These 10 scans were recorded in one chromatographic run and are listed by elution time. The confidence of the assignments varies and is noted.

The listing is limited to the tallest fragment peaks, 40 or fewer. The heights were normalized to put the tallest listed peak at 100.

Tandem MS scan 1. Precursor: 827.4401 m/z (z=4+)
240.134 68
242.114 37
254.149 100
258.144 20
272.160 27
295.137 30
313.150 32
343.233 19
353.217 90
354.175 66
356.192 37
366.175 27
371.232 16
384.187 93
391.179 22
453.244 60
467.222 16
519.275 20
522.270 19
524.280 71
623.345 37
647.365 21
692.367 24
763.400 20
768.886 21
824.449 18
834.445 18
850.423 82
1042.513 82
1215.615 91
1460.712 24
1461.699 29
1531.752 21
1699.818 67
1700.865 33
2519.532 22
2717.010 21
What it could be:
1. LASVPAGGAVAVSAAPGSAAPAAGSTPAAAEEKKDEK at M+2 - 90%
Modifications: none
Chemical formula: C141H234N40O51
Precursor neutral mass: 3305.731 Da (M+2 peak)
Assignments:
240.134	internal-AAP
242.114	internal-PGS
254.149	b3-H2O
258.144	y2-H2O
272.160	b3
313.150	internal-APGS
343.233	a4
353.217	b4-H2O
354.175	internal-PAGGA
371.232	b4
384.187	internal-PGSAA
391.179	y3
453.244	internal-PAGGAV
519.275	y4
647.365	y5
850.423	y17++
1215.615	y11
1460.712	y14
1531.752	y15
1699.818	y17

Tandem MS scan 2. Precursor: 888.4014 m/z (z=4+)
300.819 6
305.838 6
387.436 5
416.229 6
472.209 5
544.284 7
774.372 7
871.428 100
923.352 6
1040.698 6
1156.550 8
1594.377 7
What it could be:
1. ASEEMESQQQWDTSKGEQVSQN(deam)GLPTEQGSPR at M+1 - 45%
2. ASEEMESQQQWDTSKGEQVSQNGLPTEQGSPR at M+2 - 10%
3. none of these - 45%
The 1 Da shift has two readings: isotope or deamidation.
Precursor neutral mass: 3549.576 Da (M+1 peak)
Assignments for the first candidate:
416.229	y4
544.284	y5
774.372	y7
871.428	y8
1156.550	y11

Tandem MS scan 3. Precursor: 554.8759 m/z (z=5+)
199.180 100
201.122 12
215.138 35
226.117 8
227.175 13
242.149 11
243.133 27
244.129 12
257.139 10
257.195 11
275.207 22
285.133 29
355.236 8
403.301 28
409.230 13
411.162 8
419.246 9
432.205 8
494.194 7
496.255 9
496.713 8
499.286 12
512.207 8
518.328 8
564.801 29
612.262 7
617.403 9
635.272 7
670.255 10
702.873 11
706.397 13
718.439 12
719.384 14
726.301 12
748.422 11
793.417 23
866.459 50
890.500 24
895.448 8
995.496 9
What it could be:
1. LIQFHFHWGSSDGQGSEHTVDKKK at M+2 - 80%
2. LIQFHFHWGSSDGQ(deam)GSEHTVDKKK at M+1 - 5%
The 1 Da shift has two readings: isotope or deamidation.
Precursor neutral mass: 2769.343 Da (M+2 peak)
Assignments for the first candidate:
199.180	a2
227.175	b2
257.195	y2-H2O
275.207	y2
355.236	b3
403.301	y3
411.162	internal-GSEH
419.246	y7-H2O++
432.205	internal-FHF
518.328	y4
564.801	y10++
617.403	y5
718.439	y6

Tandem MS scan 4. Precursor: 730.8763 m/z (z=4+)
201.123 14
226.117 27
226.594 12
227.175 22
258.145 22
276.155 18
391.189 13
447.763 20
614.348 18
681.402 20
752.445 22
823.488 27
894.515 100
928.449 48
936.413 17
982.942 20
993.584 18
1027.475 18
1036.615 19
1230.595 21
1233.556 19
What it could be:
1. VRPGSALAAAVAPQEAAEPVRDVSWDEK at M+1 - 90%
Modifications: none
Chemical formula: C127H203N37O42
Precursor neutral mass: 2919.476 Da (M+1 peak)
Assignments:
226.117	internal-PQ
258.145	y2-H2O
276.155	y2
391.189	y3
447.763	b10++
681.402	b7
752.445	b8
823.488	b9
894.515	b10
928.449	y16++
993.584	b11
1230.595	y10

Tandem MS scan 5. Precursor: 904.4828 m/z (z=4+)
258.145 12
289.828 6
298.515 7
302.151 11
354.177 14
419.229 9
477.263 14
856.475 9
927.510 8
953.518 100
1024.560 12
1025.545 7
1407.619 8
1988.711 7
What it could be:
1. LIEGLKSPDTSLLLPDLLPMTDPFGSTSDAVIEK at M+2 - 40%
2. none of these - 60%
Precursor neutral mass: 3613.902 Da (M+2 peak)
Assignments:
258.145	y2-H2O
302.151	internal-PFG
477.263	b9++
953.518	b9

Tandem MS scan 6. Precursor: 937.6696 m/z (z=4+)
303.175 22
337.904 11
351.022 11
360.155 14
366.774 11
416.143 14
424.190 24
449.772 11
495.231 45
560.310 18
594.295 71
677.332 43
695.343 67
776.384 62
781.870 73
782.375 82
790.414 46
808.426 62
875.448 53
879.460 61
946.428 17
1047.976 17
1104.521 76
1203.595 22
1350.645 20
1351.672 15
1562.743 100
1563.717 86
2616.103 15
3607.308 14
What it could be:
1. ASAGHAVTIAQDDGGADDWETDPDFVNDVSEKEQR at M+2 - 85%
2. none of these - 15%
Modifications: none
Chemical formula: C156H233N45O63
Precursor neutral mass: 3746.649 Da (M+2 peak)
Assignments:
303.175	y2
360.155	internal-PDF
424.190	b5
495.231	b6
560.310	y4
594.295	b7
677.332	b8-H2O
695.343	b8
776.384	y6
781.870	y13++
782.375	y13++ M+1
790.414	b9-H2O
808.426	b9
875.448	y7
879.460	b10
1104.521	y9
1203.595	y10
1350.645	y11
1562.743	y13

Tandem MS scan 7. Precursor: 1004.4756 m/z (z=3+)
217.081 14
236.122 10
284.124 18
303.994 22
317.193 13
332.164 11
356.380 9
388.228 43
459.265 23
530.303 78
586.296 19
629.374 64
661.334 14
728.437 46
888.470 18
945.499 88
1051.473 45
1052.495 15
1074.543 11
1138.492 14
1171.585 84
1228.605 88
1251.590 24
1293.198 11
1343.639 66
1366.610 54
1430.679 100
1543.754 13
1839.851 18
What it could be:
1. FRGAGATSSTDSLDTLSN(deam)GPEGC(cam)VVAAAAAR at M+1 - 90%
Modifications: deamidation on N18 and carbamidomethylation on C23
Chemical formula: C123H200N38O48S
Precursor neutral mass: 3010.405 Da (M+1 peak)
Assignments:
217.081	internal-TD
284.124	internal-GPE
317.193	y3
388.228	y4
459.265	y5
530.303	y6
586.296	y12++
629.374	y7
661.334	b7
728.437	y8
888.470	y9
945.499	y10
1051.473	b11
1074.543	y11
1138.492	b12
1171.585	y12
1228.605	y13
1251.590	b13
1343.639	y14
1366.610	b14
1430.679	y15
1543.754	y16
1839.851	b19

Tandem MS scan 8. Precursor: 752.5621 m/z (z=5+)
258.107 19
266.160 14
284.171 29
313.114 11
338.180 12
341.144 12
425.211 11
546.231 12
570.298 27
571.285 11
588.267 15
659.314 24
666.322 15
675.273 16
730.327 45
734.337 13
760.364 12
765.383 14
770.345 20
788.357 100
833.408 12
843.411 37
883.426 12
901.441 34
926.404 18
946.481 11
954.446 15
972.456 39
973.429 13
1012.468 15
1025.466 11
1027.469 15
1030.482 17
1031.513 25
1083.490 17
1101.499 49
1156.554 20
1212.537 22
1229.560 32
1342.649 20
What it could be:
1. ISHSYAEIEQTIALDHSEGFSVLQEELC(cam)SAQHK at M+2 - 95%
Modifications: carbamidomethylation on C28
Chemical formula: C162H250N44O57S
Precursor neutral mass: 3757.774 Da (M+2 peak)
Assignments:
258.107	internal-EQ
266.160	y2-H2O
284.171	y2
338.180	b3
425.211	b4
570.298	y5
659.314	b6
730.327	y6
734.337	y19+++
760.364	a7
770.345	b7-H2O
788.357	b7
833.408	y22+++
843.411	y7
883.426	b8-H2O
901.441	b8
954.446	y8-H2O
972.456	y8
1012.468	b9-H2O
1030.482	b9
1083.490	y9-H2O
1101.499	y9
1212.537	y10-NH3
1229.560	y10
1342.649	y11

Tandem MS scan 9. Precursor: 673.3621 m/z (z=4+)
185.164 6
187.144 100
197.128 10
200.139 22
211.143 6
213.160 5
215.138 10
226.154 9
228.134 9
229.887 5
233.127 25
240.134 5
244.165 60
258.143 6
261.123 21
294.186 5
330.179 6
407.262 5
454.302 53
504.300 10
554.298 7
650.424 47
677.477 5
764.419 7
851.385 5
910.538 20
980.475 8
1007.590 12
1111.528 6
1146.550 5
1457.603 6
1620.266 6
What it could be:
1. TIPYSDKLFEMVLGSPPYPVPLPK at M+2 - 90%
Modifications: none
Chemical formula: C129H198N26O34S
Precursor neutral mass: 2689.419 Da (M+2 peak)
Assignments:
185.164	internal-VL-CO
187.144	a2
197.128	b2-H2O
211.143	internal-IP
213.160	internal-VL
215.138	b2
226.154	y2-H2O
233.127	internal-PY-CO
240.134	internal-LGS-H2O
244.165	y2
258.143	internal-LGS
261.123	internal-PY
407.262	internal-PVPL
454.302	y4
504.300	y9++
554.298	internal-PPYPV
650.424	y6
910.538	y8
1007.590	y9

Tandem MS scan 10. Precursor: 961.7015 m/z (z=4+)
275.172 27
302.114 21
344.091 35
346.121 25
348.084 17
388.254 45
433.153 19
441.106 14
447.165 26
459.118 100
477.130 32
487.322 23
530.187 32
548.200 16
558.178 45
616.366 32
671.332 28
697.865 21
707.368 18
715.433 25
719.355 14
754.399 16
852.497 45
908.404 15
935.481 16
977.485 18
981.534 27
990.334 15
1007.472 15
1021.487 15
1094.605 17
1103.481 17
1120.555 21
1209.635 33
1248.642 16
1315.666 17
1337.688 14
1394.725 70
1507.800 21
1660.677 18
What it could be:
1. ECEDVMDWINDKEAIVTSEELGQDLEHVEVLQK - 90%
Modifications: none
Chemical formula: C164H259N41O61S2
Precursor error: -2.5 ppm
Precursor neutral mass: 3842.777 Da
Assignments:
275.172	y2
302.114	internal-DW
344.091	b3-H2O
346.121	internal-SEE
348.084	internal-CED
388.254	y3
433.153	internal-MDW
459.118	b4-H2O
477.130	b4
487.322	y4
558.178	b5-H2O
616.366	y5
697.865	y12++
715.433	y6
754.399	y13++
852.497	y7
977.485	y17++
981.534	y8
990.334	b8-H2O
1094.605	y9
1209.635	y10
1337.688	y11
1394.725	y12
1507.800	y13
1660.677	b14-H2O

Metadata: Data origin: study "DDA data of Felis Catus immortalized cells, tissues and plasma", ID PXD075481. The sample originates from Felis catus. Resource study building a PeptideAtlas of the domestic cat proteome from immortalized feline cell lines, several tissues and serum using DDA proteomics. Tissues come from a single healthy cat, acquired as technical replicate runs; the aim is identification coverage, not comparison between groups. Tissue homogenized in 8 M urea, reduced (TCEP), alkylated (iodoacetamide), trypsin digested, C18 cleaned; nanoLC DDA on Q Exactive HF, mostly 4 h gradients, three replicate runs per tissue. Conditions of this sample: material: brain tissue; health: healthy. Proteolysis: trypsin. Instrument: Q Exactive HF; fragmentation: HCD.